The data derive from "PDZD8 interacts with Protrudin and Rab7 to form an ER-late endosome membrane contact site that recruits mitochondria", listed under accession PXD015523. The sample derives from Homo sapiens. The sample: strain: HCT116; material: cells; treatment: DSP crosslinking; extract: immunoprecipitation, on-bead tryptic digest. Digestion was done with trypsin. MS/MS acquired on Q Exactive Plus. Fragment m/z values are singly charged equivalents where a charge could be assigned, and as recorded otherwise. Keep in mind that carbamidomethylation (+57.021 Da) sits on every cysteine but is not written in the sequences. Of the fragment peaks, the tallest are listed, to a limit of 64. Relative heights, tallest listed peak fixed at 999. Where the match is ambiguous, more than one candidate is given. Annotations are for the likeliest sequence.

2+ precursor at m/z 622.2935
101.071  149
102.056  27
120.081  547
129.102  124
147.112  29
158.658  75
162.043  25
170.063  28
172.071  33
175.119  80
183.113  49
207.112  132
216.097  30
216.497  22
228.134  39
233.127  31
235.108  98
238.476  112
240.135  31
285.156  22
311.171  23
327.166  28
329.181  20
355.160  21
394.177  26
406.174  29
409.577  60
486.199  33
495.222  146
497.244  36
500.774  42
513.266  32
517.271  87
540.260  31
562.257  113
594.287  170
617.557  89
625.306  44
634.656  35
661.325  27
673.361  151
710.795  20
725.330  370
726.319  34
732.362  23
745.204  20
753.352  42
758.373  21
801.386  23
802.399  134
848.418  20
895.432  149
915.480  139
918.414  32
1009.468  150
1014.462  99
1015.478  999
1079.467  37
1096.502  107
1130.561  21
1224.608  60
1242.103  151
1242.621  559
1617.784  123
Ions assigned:
y1: 147.112
y3: 394.177
y4: 495.222
y5: 594.287
y6: 725.330
y8: 895.432
y9: 1009.468
y10: 1096.502
b2: 235.108
b4: 406.174
y1-H2O: 129.102
b10-H2O: 1079.467
a2: 207.112
internal-NGL: 285.156
imm F: 120.081
Likeliest peptide: FSNGLMVTCSK (99%)
Mass error: -1.0 ppm
Explained intensity: 34%
Bond coverage: 9 of 10
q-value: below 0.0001
From protein: F-box/WD repeat-containing protein 11 (FBXW11, Q9UKB1)
Protein positions: 328-338
Organism: Homo sapiens
Residues whose order the peaks leave open: C9-S10